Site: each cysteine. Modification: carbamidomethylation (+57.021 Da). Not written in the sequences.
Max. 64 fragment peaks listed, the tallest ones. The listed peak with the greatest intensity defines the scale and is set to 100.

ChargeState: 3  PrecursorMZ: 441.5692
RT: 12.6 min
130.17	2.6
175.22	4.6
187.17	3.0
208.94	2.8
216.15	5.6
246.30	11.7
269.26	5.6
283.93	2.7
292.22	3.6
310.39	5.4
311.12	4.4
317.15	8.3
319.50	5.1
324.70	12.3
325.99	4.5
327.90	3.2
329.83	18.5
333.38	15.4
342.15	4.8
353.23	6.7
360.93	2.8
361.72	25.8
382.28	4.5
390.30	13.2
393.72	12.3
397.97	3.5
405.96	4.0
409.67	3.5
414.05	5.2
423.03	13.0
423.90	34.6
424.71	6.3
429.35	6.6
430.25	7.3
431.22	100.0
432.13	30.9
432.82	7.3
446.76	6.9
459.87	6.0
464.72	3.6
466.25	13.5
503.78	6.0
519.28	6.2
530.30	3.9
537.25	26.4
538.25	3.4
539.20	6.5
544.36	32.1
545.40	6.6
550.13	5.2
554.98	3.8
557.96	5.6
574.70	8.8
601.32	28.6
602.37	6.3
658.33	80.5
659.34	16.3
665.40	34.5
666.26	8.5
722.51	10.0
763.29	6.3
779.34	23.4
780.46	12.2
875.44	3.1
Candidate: AHSVAAQGGINAAR
Assignment confidence: 99%
PTMs: none | Elemental formula: C54H91N21O18 | Monoisotopic mass: 1321.6851 Da | Explained intensity: 74% | Cleavages seen: 11 of 13 | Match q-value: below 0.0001 | Residues the ladder does not order: A1-H2, S3-V4
Peaks accounted for:
130.17	2.6 <none>
175.22	4.6 <y1>
187.17	3.0 <none>
208.94	2.8 <none>
216.15	5.6 <y4 2+>
246.30	11.7 <y2>
269.26	5.6 <none>
283.93	2.7 <none>
292.22	3.6 <none>
310.39	5.4 <none>
311.12	4.4 <none>
317.15	8.3 <y3>
319.50	5.1 <none>
324.70	12.3 <none>
325.99	4.5 <none>
327.90	3.2 <none>
329.83	18.5 <y7 2+>
333.38	15.4 <b7 2+>
342.15	4.8 <none>
353.23	6.7 <none>
360.93	2.8 <none>
361.72	25.8 <b8 2+>
382.28	4.5 <none>
390.30	13.2 <b9 2+>
393.72	12.3 <y8 2+>
397.97	3.5 <none>
405.96	4.0 <none>
409.67	3.5 <none>
414.05	5.2 <none>
423.03	13.0 <none>
423.90	34.6 <none>
424.71	6.3 <none>
429.35	6.6 <y9 2+>
430.25	7.3 <none>
431.22	100.0 <y4>
432.13	30.9 <y4 13C>
432.82	7.3 <none>
446.76	6.9 <b10 2+>
459.87	6.0 <none>
464.72	3.6 <y10 2+>
466.25	13.5 <b5>
503.78	6.0 <b11 2+>
519.28	6.2 <b6-H2O>
530.30	3.9 <none>
537.25	26.4 <b6>
538.25	3.4 <b6 13C>
539.20	6.5 <none>
544.36	32.1 <y5>
545.40	6.6 <y5 13C>
550.13	5.2 <none>
554.98	3.8 <none>
557.96	5.6 <y12 2+>
574.70	8.8 <b13 2+>
601.32	28.6 <y6>
602.37	6.3 <y6 13C>
658.33	80.5 <y7>
659.34	16.3 <y7 13C>
665.40	34.5 <b7>
666.26	8.5 <b7 13C>
722.51	10.0 <none>
763.29	6.3 <none>
779.34	23.4 <b9>
780.46	12.2 <b9 13C>
875.44	3.1 <b10-NH3>

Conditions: organism=Cutibacterium granulosum DSM 20700. The protein sample was treated with trypsin for digestion. Acquisition details: instrument Orbitrap Fusion Lumos, fragmentation CID. Expect fragment mass errors of up to 0.5 m/z.